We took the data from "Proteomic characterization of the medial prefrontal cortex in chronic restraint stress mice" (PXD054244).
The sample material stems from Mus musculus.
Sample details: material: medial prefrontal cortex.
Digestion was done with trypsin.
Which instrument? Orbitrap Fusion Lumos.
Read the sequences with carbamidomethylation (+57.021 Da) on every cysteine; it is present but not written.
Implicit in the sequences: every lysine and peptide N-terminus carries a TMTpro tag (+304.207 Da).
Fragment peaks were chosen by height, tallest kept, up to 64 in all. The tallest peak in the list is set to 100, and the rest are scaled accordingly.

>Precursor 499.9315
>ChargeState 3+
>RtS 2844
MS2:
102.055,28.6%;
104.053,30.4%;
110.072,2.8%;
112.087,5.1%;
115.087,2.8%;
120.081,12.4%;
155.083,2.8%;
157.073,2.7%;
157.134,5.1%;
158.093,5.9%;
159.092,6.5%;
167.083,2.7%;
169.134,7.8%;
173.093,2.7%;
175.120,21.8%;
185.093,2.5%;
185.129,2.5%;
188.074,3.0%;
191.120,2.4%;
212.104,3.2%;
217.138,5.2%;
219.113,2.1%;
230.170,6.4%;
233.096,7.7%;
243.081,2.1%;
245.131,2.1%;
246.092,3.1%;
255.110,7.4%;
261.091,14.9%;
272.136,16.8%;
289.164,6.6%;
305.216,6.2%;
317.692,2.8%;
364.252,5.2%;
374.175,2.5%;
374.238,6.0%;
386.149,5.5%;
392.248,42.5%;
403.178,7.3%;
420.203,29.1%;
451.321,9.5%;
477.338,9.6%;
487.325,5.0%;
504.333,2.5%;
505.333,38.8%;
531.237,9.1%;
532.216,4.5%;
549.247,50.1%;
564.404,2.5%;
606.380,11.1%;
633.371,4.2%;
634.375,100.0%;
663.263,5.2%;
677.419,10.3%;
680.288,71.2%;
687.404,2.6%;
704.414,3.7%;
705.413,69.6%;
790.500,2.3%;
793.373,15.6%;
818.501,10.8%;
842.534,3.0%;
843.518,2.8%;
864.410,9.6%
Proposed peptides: {"SIEALMEMNR": 0.99}
Modifications: only the fixed ones | Chemical formula: C56[13C]7H109N15[15N]2O20S2 | Monoisotopic mass: 1496.7652 Da | Error: +5.0 ppm | Matched intensity: 86% | Cleavages seen: 9 of 9 | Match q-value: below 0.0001 | Taxon: Mus musculus | Residues the ladder does not order: none
Assigned peaks:
y1 175.12
y2 289.16
y3 420.20
y4 549.25
y5 680.29
y6 793.37
y7 864.41
b1 392.25
b2 505.33
b3 634.38
b4 705.41
b5 818.50
y1-NH3 158.09
y2-NH3 272.14
y3-NH3 403.18
y4-H2O 531.24
y4-NH3 532.22
y5-NH3 663.26
b2-H2O 487.33
b4-H2O 687.40
a1 364.25
a2 477.34
a3 606.38
a4 677.42
a5 790.50
internal AL-CO 157.13
internal AL 185.13
internal LM-CO 217.14
internal ME-CO 233.10
internal ME-H2O 243.08
internal LM 245.13
internal MN 246.09
internal ME 261.09
internal LME 374.18
imm(E) 102.06
imm(M) 104.05
imm(R-NH3) 112.09
tag ion 305.22